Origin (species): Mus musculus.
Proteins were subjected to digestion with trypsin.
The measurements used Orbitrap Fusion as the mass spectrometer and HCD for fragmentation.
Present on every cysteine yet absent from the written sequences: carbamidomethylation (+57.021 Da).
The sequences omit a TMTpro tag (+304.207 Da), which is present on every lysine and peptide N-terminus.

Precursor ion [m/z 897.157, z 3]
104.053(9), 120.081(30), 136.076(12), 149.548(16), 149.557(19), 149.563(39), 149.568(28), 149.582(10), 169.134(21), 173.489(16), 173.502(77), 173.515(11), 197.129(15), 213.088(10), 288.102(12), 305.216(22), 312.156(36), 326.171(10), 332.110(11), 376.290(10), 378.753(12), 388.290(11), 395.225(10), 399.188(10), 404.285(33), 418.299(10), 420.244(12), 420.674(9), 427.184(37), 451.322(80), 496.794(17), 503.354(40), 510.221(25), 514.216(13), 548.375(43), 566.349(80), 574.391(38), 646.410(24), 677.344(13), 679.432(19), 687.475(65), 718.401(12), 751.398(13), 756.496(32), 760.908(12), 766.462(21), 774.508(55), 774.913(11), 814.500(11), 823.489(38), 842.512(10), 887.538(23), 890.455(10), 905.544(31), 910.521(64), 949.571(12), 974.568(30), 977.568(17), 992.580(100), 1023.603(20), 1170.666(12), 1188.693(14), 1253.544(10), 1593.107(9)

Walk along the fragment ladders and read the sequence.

The precursor sits at m/z 897.157 with charge 3+, so the neutral mass is 2688.449 Da.

Start at 19.018 (water plus a proton) and follow the y series from the C-terminus:
y1 451.322: +432.304 = K(+304.21)
y2 566.349: +115.027 = D
y3 679.432: +113.083 = L/I
y4 766.462: +87.030 = S
y5 823.489: +57.027 = G
y6 910.521: +87.032 = S
y7 1023.603: +113.082 = L/I
y8 1170.666: +147.063 = F
Last y ion to MH+: 1518.79 = a stretch of undetermined residues

The b-ion series, read from the N-terminus, with a start of 1.007 (one proton):
b1 404.285: +403.278 = V with the terminal +304.21
b2 503.354: +99.069 = V
b3 574.391: +71.037 = A
b4 687.475: +113.084 = L/I
b5 774.508: +87.033 = S
b6 905.544: +131.036 = M
b7 992.580: +87.036 = S
b9 1188.693: +196.113 = a gap (could be P + V, in either order)

b 1188.693 plus y 1170.666 differs from the neutral mass plus two protons by 331.10 = a stretch of undetermined residues

That gives VVALSMS(196.113 Da)(331.10 Da)FLSGSLDK; these steps do not settle the rest. Any L could be I.

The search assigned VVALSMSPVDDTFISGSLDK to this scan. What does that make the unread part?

PV accounts for the 196.113 gap (calc. 196.121).
DDT accounts for the 331.10 gap (calc. 331.102).
Its calculated mass is 2688.454 Da, and the precursor gives 2688.449.

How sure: high, 99%
Labelled peaks: M immonium at 104.053 | F immonium at 120.081 | int. PV-CO at 169.134 | int. PV at 197.129 | tag ion at 305.216 | int. PVD at 312.156 | int. DDT at 332.110 | a1 at 376.290 | int. SPVD at 399.188 | b1 at 404.285 | int. PVDD at 427.184 | y1 at 451.322 | b2 at 503.354 | y2 at 566.349 | b3 at 574.391 | y3 at 679.432 | b4 at 687.475 | y11²⁺ at 751.398 | b5-H2O at 756.496 | y4 at 766.462 | b5 at 774.508 | y5 at 823.489 | b6-H2O at 887.538 | b6 at 905.544 | y6 at 910.521 | b7-H2O at 974.568 | b7 at 992.580 | y7 at 1023.603 | y8 at 1170.666 | b9 at 1188.693